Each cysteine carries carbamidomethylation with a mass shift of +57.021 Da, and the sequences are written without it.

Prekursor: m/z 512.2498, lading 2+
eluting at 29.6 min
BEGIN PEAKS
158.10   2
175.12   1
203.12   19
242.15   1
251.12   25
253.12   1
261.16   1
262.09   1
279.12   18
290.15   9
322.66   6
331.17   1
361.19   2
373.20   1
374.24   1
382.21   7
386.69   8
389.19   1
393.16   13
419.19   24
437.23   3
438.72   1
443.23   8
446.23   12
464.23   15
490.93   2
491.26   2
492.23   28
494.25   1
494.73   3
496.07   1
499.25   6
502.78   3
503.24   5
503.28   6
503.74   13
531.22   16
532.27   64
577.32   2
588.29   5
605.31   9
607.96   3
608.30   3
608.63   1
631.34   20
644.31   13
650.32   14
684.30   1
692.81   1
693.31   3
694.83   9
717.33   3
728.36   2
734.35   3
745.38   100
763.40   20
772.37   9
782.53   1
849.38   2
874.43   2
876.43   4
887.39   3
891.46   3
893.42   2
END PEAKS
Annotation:
| m/z | ion |
|---|---|
| 175.12 | y1 |
| 251.12 | a2 |
| 279.12 | b2 |
| 290.15 | y2 |
| 373.20 | y6^2+ |
| 393.16 | b3 |
| 419.19 | y3 |
| 438.72 | y7^2+ |
| 464.23 | a4 |
| 492.23 | b4 |
| 503.24 | p-H2O^2+ |
| 503.74 | p-NH3^2+ |
| 532.27 | y4 |
| 577.32 | a5 |
| 588.29 | b5-NH3 |
| 605.31 | b5 |
| 631.34 | y5 |
| 717.33 | b6-NH3 |
| 728.36 | y6-NH3 |
| 734.35 | b6 |
| 745.38 | y6 |
| 849.38 | b7 |
| 876.43 | y7 |
Best hit: FMNVLEDR
Confidence: 0.99
Modified residues: none
Monoisotopic mass: 1022.4855 Da
Precursor mass error: -0.5 ppm
Matched intensity: 64%
Order not fixed by the main ion series: none

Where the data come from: The sample under study is from Staphylococcus aureus. Recorded for this sample: strain: USA300 JE2; material: cells; medium: tryptic soy agar with 100 mM MgCl2; time: 24 h growth; extract: streptavidin enrichment of probe-labelled proteins. Proteins were cut into peptides with trypsin. The peptide ions were fragmented by CID; the mass spectrometer was LTQ Orbitrap.